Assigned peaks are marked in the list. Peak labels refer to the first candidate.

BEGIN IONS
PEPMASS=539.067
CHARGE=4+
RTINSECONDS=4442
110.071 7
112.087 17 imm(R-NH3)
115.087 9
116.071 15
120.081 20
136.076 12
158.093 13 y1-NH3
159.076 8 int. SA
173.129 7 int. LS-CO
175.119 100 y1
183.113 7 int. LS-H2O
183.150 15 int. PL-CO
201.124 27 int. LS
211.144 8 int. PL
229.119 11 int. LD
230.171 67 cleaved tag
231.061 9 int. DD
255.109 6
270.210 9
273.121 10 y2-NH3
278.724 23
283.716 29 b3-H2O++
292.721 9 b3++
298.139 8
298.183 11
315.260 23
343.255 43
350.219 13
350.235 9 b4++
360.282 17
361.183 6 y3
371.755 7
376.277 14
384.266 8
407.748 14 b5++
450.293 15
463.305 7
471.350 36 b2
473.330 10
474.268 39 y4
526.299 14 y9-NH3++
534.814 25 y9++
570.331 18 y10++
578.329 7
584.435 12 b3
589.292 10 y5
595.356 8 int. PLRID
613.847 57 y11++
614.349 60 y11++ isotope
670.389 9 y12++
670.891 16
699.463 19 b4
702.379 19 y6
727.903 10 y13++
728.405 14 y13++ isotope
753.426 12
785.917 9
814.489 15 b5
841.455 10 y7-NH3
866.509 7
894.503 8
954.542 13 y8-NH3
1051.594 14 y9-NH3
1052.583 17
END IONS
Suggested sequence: IK[TMT6plex]LDDLSAPLRIDIADR
Probability: 0.99
Formula: C92[13C]4H166N25[15N]O29
Intensity explained: 68%
Backbone bonds with an ion: 12 of 16
Neutral mass: 2152.239 Da
Stretches of unproven order: I1-K2, P9-R11, A15-D16

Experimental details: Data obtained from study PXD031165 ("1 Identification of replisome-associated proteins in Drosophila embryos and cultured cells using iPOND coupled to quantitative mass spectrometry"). The origin of the sample is Drosophila melanogaster. iPOND (isolation of proteins on nascent DNA) coupled to TMT quantitative proteomics was used to identify replication fork-associated proteins in post-MZT Drosophila embryos and cultured S2 cells. EdU pulse-labelled samples were compared with thymidine chase controls across biological replicates multiplexed in one TMT experiment per system. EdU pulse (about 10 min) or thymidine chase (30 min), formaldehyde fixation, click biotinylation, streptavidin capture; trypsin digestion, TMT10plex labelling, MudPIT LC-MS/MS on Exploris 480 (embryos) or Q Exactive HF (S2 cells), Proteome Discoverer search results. The sample: extract: iPOND streptavidin pull-down of EdU-labelled nascent chromatin; multiplexed conditions: EdU pulse and thymidine chase replicates. For digestion, trypsin was used. Fragmentation type: HCD.